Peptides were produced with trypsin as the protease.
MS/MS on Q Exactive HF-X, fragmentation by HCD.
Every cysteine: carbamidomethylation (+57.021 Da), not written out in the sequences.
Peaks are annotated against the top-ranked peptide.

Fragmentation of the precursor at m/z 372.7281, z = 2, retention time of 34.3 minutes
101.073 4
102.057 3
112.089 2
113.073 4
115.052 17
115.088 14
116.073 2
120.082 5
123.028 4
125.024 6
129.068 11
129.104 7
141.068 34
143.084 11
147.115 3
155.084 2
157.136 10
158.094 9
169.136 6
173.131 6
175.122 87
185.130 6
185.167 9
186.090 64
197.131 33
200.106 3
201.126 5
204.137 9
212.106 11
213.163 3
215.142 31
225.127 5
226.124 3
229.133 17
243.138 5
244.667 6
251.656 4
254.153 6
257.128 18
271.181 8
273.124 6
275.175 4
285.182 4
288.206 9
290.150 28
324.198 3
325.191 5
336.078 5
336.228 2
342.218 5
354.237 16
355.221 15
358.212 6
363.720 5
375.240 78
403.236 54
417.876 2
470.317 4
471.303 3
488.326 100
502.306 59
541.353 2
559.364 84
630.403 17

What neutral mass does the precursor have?
743.442 Da, found by subtracting 1.00728 from the m/z and multiplying the difference by 2.

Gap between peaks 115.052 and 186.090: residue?
Subtraction gives 71.038, which matches the residue mass of alanine (A) (71.037).

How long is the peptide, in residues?
It has 8 residues.

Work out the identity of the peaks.
488.326 [y4], 175.122 [y1], 559.364 [y5], 375.240 [y3], 186.090 [b3], 257.128 [b4], 630.403 [y6], 115.052 [b2], 229.133 [a4], 115.088 [internal-AA-28], 129.068 [internal-GA], 143.084 [internal-AA], 157.136 [internal-AL-28], 158.094 [a3], 288.206 [y2], 271.181 [y2-17], 173.131 [internal-LS-28], 185.130 [internal-AL], 358.212 [y3-17], 244.667 [y4^2+], 201.126 [internal-LS], 363.720 [prec-18^2+], 470.317 [y4-18], 101.073 [internal-GA-28], 200.106 [internal-GAA], 471.303 [y4-17], 112.089 [immonium R-17], 541.353 [y5-18]

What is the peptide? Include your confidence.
{"GGAALSIR": "99%"}

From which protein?
Signal recognition particle protein (ffh, A0AB35FXU4, Leuconostoc gelidum), residues 257 to 264 (not unique: other genes encoding it, 4).

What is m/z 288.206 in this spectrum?
m/z 288.206, ion y2, the last 2 residues (IR), charge 1+.